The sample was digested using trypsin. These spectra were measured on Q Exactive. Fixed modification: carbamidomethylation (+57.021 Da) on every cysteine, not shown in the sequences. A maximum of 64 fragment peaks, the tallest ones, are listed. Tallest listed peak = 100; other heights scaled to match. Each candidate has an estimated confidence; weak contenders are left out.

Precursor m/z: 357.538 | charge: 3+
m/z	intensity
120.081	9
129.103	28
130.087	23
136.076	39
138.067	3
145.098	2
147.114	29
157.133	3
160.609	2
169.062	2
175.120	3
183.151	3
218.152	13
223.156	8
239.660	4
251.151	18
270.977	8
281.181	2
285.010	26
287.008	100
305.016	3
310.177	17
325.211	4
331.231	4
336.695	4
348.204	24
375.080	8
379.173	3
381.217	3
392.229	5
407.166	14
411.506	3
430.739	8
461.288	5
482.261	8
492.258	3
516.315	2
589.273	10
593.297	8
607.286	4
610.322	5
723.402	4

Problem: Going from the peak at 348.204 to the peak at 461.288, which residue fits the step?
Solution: With a residue mass of 113.084, leucine or isoleucine (L/I) matches the gap of 113.084.

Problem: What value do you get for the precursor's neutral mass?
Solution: With 1.00728 as the proton mass, (m/z − 1.00728) × 3 = 1069.592 Da.

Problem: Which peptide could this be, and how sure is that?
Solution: PLHLQTAYK (prob. 0.99)

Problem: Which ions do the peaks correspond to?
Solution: imm(Y) (136.076), y(1) (147.114), y(1)-H2O (129.103), b(3) (348.204), y(1)-NH3 (130.087), y(2) (310.177), y(7) 2+ (430.739), y(5)-NH3 (593.297), y(4) (482.261), y(5) (610.322), b(4) (461.288), y(6) (723.402), b(6)-H2O 2+ (336.695), y(3) (381.217), a(2) (183.151)